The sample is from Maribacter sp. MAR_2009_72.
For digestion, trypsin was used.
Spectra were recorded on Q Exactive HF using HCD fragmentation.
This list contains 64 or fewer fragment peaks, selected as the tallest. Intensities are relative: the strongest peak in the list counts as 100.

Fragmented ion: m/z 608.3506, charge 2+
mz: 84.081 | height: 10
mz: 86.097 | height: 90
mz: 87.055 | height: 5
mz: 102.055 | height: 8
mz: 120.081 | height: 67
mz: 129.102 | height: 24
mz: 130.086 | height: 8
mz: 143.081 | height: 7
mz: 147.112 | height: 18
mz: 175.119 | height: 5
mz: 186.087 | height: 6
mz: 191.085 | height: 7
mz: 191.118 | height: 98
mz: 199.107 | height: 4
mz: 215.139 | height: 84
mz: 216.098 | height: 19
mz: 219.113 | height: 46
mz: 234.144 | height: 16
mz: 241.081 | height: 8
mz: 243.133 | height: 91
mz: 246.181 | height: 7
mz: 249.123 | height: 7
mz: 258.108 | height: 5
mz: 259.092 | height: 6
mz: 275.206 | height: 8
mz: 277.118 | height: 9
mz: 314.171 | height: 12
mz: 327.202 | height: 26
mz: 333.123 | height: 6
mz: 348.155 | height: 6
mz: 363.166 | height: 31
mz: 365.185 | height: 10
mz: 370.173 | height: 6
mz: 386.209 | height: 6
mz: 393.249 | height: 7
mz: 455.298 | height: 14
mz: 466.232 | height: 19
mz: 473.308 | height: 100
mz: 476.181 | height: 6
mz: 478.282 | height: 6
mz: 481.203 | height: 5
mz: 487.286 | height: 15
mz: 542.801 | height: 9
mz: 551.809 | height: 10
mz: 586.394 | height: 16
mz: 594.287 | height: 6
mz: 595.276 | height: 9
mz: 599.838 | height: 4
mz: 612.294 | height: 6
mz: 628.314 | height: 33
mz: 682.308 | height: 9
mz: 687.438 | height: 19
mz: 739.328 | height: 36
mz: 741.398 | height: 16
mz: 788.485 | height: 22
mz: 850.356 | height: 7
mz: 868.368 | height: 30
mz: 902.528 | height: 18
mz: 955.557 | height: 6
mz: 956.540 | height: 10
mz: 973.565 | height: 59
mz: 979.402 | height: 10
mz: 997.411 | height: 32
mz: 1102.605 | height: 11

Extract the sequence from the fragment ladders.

The precursor sits at m/z 608.3506 with charge 2+, so the neutral mass is 1214.687 Da.

y ladder from the C-terminus, baseline water + proton = 19.018:
y1 147.112: +128.094 = K
y2 275.206: +128.094 = K
y4 473.308: +198.102 = a gap that fits P + T (order open)
y5 586.394: +113.086 = L/I
y6 687.438: +101.044 = T
y7 788.485: +101.047 = T
y8 902.528: +114.043 = N
y9 973.565: +71.037 = A
y10 1102.605: +129.040 = E
Between the last y ion and the whole peptide (MH+): 113.09 = L/I

b series, read from the N-terminus, starting from a proton (1.007):
b2 243.133: +242.126 = a gap that fits E + L/I, or K + N (order open)
b3 314.171: +71.038 = A

Partial sequence: LEANTTL[198.102]KK. L is written for L/I.

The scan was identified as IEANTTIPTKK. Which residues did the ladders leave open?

198.102 = PT (calculated 198.100)
Peptide mass: 1214.687 Da (calculated).

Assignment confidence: 99%
Marked peaks:
- immonium K-NH3, 84.081
- immonium L/I, 86.097
- immonium N, 87.055
- immonium E, 102.055
- y1-H2O, 129.102
- y1-NH3, 130.086
- y1, 147.112
- int(AN), 186.087
- int(PT), 199.107
- a2, 215.139
- int(NT), 216.098
- b2, 243.133
- y2, 275.206
- b3, 314.171
- int(PTK), 327.202
- y4-H2O, 455.298
- y4, 473.308
- y9-H2O 2+, 478.282
- y9 2+, 487.286
- y10-H2O 2+, 542.801
- y10 2+, 551.809
- y5, 586.394
- precursor-NH3 2+, 599.838
- b6-H2O, 612.294
- y6, 687.438
- y7, 788.485
- y8, 902.528
- y9-H2O, 955.557
- y9-NH3, 956.540
- y9, 973.565
- y10, 1102.605